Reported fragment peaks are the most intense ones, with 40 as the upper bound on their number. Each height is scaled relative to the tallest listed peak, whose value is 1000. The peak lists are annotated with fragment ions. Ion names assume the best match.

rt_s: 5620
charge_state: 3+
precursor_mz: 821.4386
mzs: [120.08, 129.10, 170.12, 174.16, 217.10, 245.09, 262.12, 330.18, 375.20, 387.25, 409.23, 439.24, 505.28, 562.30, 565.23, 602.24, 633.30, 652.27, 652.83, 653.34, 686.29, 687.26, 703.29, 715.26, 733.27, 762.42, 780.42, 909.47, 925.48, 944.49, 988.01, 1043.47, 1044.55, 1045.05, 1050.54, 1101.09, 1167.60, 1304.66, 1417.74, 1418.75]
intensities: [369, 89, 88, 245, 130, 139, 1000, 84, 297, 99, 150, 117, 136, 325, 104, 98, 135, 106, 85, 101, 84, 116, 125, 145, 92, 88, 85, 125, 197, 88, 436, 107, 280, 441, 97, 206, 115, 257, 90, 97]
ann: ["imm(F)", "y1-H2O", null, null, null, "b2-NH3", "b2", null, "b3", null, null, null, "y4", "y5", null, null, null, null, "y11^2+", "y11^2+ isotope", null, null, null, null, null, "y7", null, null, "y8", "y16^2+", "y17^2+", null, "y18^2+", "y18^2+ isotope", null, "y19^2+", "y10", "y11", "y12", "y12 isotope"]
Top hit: FNILSIEDLIHEIYTVGPNFK
Conf.: 99%
Mods: none | Calculated monoisotopic mass: 2461.2893 Da | Error: +1.9 ppm | Protein match: Large ribosomal subunit protein uL30 (RPL7A, A0A1D8PDL6) | Neutral mass: 2461.294 Da

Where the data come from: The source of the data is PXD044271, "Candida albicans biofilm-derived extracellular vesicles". Sample source (organism): Candida albicans. Experimental condition: strain: SC5314; material: biofilm-derived extracellular vesicles; medium: RPMI 1640 with HEPES; time: 48 h biofilm growth. Proteolysis: trypsin. MS used: Q Exactive HF.